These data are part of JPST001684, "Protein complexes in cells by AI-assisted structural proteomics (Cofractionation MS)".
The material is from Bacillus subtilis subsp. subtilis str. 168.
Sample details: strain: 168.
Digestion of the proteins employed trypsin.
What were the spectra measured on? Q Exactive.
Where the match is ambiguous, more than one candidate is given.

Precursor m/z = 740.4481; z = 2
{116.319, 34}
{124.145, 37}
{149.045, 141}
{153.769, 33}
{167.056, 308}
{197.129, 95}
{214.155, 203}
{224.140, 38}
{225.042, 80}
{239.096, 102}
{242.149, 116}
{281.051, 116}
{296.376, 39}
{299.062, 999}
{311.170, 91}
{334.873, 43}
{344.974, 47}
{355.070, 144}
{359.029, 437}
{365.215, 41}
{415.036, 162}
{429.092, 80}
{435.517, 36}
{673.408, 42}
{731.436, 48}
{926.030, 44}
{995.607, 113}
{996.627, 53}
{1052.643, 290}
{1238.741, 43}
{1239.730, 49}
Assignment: QLSVGPLLAEAIIR
Estimated confidence: possible
Measured neutral mass: 1478.882 Da
Fragment ions: y9 = 995.607; y10 = 1052.643; y12 = 1238.741; b2 = 242.149; b2-H2O = 224.140; b3-H2O = 311.170; a2 = 214.155; p-H2O²⁺ = 731.436